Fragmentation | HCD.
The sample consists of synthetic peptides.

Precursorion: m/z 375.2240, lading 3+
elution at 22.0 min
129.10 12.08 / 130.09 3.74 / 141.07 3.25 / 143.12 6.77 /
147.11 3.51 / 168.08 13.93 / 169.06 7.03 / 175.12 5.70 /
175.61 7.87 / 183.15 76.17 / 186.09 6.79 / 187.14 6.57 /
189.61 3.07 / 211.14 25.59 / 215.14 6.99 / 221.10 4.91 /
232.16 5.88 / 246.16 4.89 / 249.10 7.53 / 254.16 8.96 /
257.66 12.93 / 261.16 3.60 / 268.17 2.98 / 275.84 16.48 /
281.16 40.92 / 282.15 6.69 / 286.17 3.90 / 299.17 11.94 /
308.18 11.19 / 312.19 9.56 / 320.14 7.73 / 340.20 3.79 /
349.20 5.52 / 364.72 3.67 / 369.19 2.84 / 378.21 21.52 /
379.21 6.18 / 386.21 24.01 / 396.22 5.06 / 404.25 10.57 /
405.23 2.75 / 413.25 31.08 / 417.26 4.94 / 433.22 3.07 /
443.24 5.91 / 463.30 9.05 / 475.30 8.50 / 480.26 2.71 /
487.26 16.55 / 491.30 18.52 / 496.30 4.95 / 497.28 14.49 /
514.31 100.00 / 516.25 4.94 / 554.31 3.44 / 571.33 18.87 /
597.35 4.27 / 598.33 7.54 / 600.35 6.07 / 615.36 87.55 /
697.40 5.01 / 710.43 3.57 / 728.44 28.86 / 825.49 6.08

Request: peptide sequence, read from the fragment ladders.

The precursor sits at m/z 375.2240 with charge 3+, so the neutral mass is 1122.650 Da.

y ladder, starting at 19.018 for water plus a proton, read from the C-terminus:
y1 147.11: +128.09 = K
y2 261.16: +114.05 = N
y3 417.26: +156.10 = R
y4 514.31: +97.05 = P
y5 615.36: +101.05 = T
y6 728.44: +113.08 = L/I
y7 825.49: +97.05 = P
From: last y ion; to: whole peptide (MH+); difference: 298.17 = a gap (residues unknown)

From a start of one proton (1.007), the b ions read from the N-terminal end:
b2 186.09: +185.08 = possibly A + N, or G + Q
b3 299.17: +113.08 = L/I
b4 396.22: +97.05 = P

These singly charged ions give only part of the sequence: [185.08]LPLTPRNK. Mass does not tell L from I, so L stands for either.

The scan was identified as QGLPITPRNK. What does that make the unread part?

QG accounts for the 185.08 gap (calc. 185.080).
Calculated mass 1122.651 Da; observed 1122.650 Da.

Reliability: 0.99
Fragment annotation: y(4) (514.31), y(5) (615.36), internal-LP-CO (183.15), b(3)-H2O (281.16), y(7)++ (413.25), y(6) (728.44), internal-LP (211.14), b(4)-H2O (378.21), b(5)-H2O (491.30), y(7)+++ (275.84), y(4)-NH3 (497.28), b(2)-H2O (168.08), y(4)++ (257.66), y(1)-H2O (129.10), b(3) (299.17), y(5)++ (308.18), y(7)-H2O++ (404.25), internal-PIT (312.19), y(5)-NH3 (598.33), b(2)-NH3 (169.06), internal-IT (215.14), b(2) (186.09), b(3)-NH3 (282.15), internal-IT-CO (187.14), y(7) (825.49), b(4) (396.22), y(4)-H2O (496.30), y(3) (417.26), y(5)-H2O (597.35), y(1)-NH3 (130.09), y(6)++ (364.72), y(2) (261.16), y(6)-H2O (710.43), y(1) (147.11), internal-GLP (268.17)